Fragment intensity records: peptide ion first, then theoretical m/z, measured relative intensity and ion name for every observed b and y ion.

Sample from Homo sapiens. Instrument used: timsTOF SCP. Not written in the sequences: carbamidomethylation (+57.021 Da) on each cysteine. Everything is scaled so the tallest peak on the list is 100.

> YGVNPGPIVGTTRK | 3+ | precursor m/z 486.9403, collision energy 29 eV
221.092	23	b2
404.262	35	y3
434.203	40	b4
436.272	37	y8++
464.782	39	y9++
505.309	21	y4
513.309	59	y10++
562.331	100	y5
570.330	35	y11++
588.278	32	b6
661.399	53	y6
685.330	31	b7
774.483	26	y7
798.414	35	b8
871.536	6	y8
928.557	15	y9
1025.610	24	y10

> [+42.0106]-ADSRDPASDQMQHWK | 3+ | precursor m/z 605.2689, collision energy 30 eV
294.125	30	b5++
316.114	9	b3
333.192	31	y2
342.651	32	b6++
365.179	20	y5++
421.686	29	b8++
429.208	33	y6++
470.251	26	y3
472.215	12	b4
479.199	29	b9++
486.721	26	y7++
530.237	21	y8++
543.228	23	b10++
587.242	100	b5
598.310	23	y4
608.749	23	b11++
614.282	25	y10++
684.295	27	b6
729.350	39	y5
741.307	26	b13++
749.846	16	y12++
755.332	18	b7
793.362	20	y13++
834.347	21	b14++
842.364	35	b8
850.876	21	y14++
857.409	19	y6
957.391	13	b9
972.436	19	y7
1059.468	6	y8
1085.449	7	b10
1130.505	18	y9
1216.490	9	b11

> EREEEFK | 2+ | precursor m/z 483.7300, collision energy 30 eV
286.151	23	b2
294.181	35	y2
415.194	35	b3
423.224	24	y3
544.236	100	b4
552.266	21	y4
673.279	98	b5
681.309	14	y5
820.347	17	b6
837.410	14	y6

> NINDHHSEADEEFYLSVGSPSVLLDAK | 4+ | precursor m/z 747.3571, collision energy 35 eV
421.753	8	y8++
465.269	83	y9++
586.830	91	y12++
658.413	62	y6
696.277	69	b12++
745.445	47	y7
769.811	67	b13++
842.498	63	y8
986.552	69	y10
1085.620	100	y11

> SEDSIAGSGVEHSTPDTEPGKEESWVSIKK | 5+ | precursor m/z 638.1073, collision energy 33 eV
275.208	28	y2
332.109	41	b3
388.292	47	y3
419.141	5	b4
475.324	46	y4
532.225	62	b5
574.392	28	y5
585.257	50	b12++
603.262	27	b6
617.346	54	y10++
660.284	31	b7
679.297	30	b14++
694.383	100	y12++
747.316	29	b8
758.904	39	y13++
760.472	23	y6
809.428	57	y14++
847.504	18	y7
866.941	19	y15++
903.405	24	b10
915.468	47	y16++
1078.037	31	y19++